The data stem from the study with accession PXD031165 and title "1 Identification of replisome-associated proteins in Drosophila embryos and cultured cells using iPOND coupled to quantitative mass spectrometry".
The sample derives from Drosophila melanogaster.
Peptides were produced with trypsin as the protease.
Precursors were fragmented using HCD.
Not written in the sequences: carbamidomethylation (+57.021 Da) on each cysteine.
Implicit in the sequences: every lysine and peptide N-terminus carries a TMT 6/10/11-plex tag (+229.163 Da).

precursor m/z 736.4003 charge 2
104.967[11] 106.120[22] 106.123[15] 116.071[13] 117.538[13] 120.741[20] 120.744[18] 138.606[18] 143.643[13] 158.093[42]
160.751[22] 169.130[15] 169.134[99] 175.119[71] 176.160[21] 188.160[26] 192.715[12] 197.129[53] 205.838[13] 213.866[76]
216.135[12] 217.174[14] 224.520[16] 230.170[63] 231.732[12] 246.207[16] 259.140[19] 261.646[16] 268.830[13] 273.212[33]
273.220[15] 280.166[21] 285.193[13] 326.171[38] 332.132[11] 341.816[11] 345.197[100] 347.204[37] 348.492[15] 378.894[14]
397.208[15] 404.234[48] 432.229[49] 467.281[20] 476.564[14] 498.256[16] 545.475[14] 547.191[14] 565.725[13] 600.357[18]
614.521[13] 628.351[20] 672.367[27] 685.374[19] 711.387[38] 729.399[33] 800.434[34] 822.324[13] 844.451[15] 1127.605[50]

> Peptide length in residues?
It contains 12 residues.

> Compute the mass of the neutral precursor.
The neutral mass is 1470.786 Da, from (m/z − 1.00728) × 2.

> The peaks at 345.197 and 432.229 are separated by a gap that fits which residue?
The distance between the peaks is 87.032, which fits the residue mass of serine (S), 87.032.

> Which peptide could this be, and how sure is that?
DSPVTAPVEATR (firm, 99%)

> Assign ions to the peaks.
175.119 y1+, 347.204 y3+, 672.367 y6+, 844.451 y8+, 1127.605 y11+, 345.197 b1+, 432.229 b2+, 628.351 b4+, 729.399 b5+, 800.434 b6+, 158.093 y1-NH3+, 259.140 y2-NH3+, 711.387 b5-H2O+, 404.234 a2+, 600.357 a4+, 326.171 internal-PVE, 397.208 internal-APVE, 498.256 internal-PVEAT, 230.170 cleaved tag

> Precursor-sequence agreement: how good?
The theoretical value, m/z 736.4013, yields a relative error of -1.4 ppm.

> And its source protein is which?
Jumonji, AT rich interactive domain protein 2 (Jarid2, Q9VT00), residues 701 to 712.

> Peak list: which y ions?
y1, y3, y6, y8 and y11.